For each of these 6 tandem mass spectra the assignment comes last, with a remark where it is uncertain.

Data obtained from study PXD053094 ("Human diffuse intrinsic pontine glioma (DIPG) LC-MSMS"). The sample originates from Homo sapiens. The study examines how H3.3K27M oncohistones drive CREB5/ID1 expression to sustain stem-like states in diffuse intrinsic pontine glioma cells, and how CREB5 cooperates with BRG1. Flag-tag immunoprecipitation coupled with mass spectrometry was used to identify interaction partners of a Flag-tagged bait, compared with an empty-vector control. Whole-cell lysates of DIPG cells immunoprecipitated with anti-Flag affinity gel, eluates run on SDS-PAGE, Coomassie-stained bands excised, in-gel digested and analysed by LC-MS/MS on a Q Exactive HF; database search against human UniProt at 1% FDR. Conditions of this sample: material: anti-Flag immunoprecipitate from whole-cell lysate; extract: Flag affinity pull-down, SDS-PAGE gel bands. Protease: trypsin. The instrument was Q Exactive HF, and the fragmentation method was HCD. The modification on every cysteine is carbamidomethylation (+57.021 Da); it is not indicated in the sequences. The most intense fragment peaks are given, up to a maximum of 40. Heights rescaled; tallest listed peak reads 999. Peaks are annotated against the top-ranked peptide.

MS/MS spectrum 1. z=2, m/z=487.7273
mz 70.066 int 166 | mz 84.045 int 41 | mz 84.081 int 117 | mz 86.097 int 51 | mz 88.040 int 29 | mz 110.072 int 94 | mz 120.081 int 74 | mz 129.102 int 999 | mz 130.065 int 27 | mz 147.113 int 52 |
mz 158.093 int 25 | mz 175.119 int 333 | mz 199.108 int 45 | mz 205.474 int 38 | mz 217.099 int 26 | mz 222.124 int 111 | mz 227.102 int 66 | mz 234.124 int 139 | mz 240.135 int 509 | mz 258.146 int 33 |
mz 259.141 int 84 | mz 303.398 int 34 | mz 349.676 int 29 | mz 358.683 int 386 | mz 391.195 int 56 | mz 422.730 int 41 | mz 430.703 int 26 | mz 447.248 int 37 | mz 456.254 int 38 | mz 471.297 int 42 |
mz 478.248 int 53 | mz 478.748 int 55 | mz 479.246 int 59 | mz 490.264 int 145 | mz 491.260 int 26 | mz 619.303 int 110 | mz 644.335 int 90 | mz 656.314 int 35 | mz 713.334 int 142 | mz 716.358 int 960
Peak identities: imm E-H2O 84.045, imm H 110.072, imm F 120.081, y1-NH3 158.093, y1 175.119, a2 234.124, y7 2+ 430.703, y5 656.314, y6 713.334
Suggested sequence: NFGTENHR
Assignment confidence: firm
Runners-up: none
Calculated monoisotopic mass: 973.4366 Da
Precursor mass error: +3.5 ppm
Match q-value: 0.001
Species: Homo sapiens

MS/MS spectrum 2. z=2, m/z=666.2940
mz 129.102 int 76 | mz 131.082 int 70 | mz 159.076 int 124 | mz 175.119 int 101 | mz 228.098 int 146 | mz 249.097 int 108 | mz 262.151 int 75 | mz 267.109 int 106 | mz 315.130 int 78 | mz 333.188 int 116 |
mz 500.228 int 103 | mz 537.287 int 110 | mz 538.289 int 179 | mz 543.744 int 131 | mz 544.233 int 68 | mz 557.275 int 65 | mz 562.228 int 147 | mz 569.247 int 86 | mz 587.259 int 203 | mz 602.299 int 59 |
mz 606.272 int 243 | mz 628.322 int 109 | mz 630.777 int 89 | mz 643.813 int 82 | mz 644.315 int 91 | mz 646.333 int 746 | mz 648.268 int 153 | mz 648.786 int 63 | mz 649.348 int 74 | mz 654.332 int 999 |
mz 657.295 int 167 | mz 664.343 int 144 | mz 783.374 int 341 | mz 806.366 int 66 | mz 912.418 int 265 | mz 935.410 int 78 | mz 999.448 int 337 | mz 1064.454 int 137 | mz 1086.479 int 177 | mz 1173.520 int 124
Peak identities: a2 131.082, b2 159.076, y1 175.119, b3-H2O 228.098, y2 262.151, b4-H2O 315.130, y3 333.188, y9 2+ 500.228, y10 2+ 543.744, y5 557.275, y11 2+ 587.259, y12 2+ 630.777, y6 654.332, precursor-H2O 2+ 657.295, y7 783.374, y8 912.418, y9 999.448, y10 1086.479, y11 1173.520
Suggested sequence: ASSSSEEPSHASR
Assignment confidence: firm
Runners-up: none
Calculated monoisotopic mass: 1330.5749 Da
Precursor mass error: -1.1 ppm
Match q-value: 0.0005
Species: Homo sapiens

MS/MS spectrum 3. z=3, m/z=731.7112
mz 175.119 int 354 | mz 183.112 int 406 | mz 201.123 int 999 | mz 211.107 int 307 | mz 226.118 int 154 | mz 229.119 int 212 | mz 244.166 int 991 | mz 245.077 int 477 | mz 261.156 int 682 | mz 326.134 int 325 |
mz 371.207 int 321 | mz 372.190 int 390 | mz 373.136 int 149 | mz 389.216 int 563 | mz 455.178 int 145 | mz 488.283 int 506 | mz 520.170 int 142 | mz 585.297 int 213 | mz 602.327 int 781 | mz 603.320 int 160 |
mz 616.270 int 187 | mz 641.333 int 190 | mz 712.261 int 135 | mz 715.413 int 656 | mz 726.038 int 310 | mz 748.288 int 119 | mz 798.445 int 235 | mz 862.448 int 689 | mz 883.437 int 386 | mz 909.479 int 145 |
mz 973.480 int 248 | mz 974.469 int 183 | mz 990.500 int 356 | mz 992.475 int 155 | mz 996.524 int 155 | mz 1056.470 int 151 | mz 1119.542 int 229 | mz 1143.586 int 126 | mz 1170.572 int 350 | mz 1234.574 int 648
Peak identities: y1 175.119, y5 641.333, precursor-NH3 3+ 726.038, y7 883.437, y8 996.524, y9 1143.586
Suggested sequence: EKQQHLSQAFINQHTVER
Assignment confidence: good
Runners-up: none
Calculated monoisotopic mass: 2192.1087 Da
Precursor mass error: +1.4 ppm
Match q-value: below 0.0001
Species: Homo sapiens

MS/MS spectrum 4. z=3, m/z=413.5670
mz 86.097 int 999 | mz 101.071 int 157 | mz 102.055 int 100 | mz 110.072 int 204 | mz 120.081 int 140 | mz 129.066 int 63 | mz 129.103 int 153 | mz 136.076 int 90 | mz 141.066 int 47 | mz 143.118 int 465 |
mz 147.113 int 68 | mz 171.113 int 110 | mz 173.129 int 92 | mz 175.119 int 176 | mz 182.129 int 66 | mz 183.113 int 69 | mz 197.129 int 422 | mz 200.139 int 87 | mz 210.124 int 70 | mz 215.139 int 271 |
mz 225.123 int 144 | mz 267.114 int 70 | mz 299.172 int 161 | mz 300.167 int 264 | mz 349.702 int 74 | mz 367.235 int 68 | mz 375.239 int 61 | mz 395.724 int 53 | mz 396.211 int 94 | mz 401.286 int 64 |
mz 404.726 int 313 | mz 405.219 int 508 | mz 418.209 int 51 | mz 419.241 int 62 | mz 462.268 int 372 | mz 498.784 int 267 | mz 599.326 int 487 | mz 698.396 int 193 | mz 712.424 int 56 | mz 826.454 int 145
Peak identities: imm L/I 86.097, imm Q 101.071, a1 102.055, imm H 110.072, internal LG-CO 143.118, internal LG 171.113, y1 175.119, a2 215.139, b2-H2O 225.123, internal GIQ 299.172, y5 2+ 300.167, y6 2+ 349.702, y3 375.239, y7-H2O 2+ 404.726, y7-NH3 2+ 405.219, y4 462.268, y9 2+ 498.784, y5 599.326, y6 698.396, y7 826.454
Suggested sequence: ELGIQVHSVTR
Assignment confidence: firm
Runners-up: none
Calculated monoisotopic mass: 1237.6779 Da
Precursor mass error: +1.0 ppm
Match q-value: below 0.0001
Species: Homo sapiens

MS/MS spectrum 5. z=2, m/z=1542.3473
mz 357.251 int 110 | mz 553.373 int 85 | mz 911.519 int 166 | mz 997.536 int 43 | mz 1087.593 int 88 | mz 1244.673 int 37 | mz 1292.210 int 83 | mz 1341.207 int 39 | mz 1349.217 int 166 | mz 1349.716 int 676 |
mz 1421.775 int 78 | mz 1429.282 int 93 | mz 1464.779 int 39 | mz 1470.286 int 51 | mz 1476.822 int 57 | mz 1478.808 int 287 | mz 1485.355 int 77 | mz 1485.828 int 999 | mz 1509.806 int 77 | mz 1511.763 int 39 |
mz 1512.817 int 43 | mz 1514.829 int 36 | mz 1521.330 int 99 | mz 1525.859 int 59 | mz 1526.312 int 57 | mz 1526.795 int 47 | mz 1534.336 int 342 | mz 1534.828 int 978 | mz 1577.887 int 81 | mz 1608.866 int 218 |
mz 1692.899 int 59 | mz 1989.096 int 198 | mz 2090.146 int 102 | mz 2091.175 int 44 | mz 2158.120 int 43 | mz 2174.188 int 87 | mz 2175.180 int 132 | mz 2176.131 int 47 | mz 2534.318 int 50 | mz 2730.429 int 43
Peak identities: y8 911.519, y22-NH3 2+ 1244.673, y12-NH3 1349.716, b13 1464.779
Suggested sequence: DLPRPSEVNETILRPLNVEPPLTDLQK
Assignment confidence: tentative
Runners-up: none

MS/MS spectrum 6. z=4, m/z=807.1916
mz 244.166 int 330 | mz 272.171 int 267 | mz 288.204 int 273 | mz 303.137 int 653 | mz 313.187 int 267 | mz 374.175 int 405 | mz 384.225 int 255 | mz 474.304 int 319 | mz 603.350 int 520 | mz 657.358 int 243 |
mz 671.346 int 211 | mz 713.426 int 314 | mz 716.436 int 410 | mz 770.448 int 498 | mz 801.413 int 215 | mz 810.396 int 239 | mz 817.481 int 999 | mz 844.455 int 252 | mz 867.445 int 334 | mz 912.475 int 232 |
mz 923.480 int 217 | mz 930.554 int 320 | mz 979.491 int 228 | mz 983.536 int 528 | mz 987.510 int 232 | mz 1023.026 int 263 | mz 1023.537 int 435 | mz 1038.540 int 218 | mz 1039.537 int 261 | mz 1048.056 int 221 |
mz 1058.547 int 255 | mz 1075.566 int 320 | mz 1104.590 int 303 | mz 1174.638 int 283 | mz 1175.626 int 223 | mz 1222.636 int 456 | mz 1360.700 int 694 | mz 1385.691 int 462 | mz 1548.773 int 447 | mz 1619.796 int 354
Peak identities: y2 288.204, internal LQA 313.187, internal FPE 374.175, y4 474.304, y5 603.350, b7 657.358, internal PFPEVT 671.346, y6 716.436, b8 770.448, y7 817.481, y10 1174.638, y12 1360.700
Suggested sequence: AQVTSGLLPFPEVTLQALGEDEITLESVLR
Assignment confidence: good
Runners-up: none
Calculated monoisotopic mass: 3224.7180 Da
Precursor mass error: +6.0 ppm
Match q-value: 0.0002
Species: Homo sapiens